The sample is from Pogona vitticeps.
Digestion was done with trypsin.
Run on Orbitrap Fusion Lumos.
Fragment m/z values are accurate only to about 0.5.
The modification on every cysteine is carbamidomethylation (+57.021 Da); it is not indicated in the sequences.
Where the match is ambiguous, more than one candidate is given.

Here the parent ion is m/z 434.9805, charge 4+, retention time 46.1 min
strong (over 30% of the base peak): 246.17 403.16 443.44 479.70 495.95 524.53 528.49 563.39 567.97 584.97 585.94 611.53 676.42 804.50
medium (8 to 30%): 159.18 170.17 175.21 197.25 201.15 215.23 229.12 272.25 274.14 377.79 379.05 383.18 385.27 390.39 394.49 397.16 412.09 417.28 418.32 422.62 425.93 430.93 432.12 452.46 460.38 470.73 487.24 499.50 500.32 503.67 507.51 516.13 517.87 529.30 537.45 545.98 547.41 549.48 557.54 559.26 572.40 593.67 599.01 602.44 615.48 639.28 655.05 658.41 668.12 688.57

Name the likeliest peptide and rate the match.
CIELSSGSVKLMREK [0.99]

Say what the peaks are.
y10 2+	567.97
y11 2+	611.53
b3	403.16
y9 2+	524.53
y5	676.42
a2	246.17
y6	804.50
y4	563.39
y8 2+	495.95
b2	274.14
y12 2+	668.12
y7 2+	452.46
y5-H2O	658.41

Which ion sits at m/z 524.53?
That's y9 2+ at m/z 524.53, in other words the last 9 residues (GSVKLMREK), charge 2+.

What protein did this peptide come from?
Sodium/potassium-transporting ATPase subunit alpha (ATP1A3, A0ABM5ETC5), residues 463 to 477.

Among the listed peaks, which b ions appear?
b2 and b3.

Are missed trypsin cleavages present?
The peptide has 2, after K10 and R13.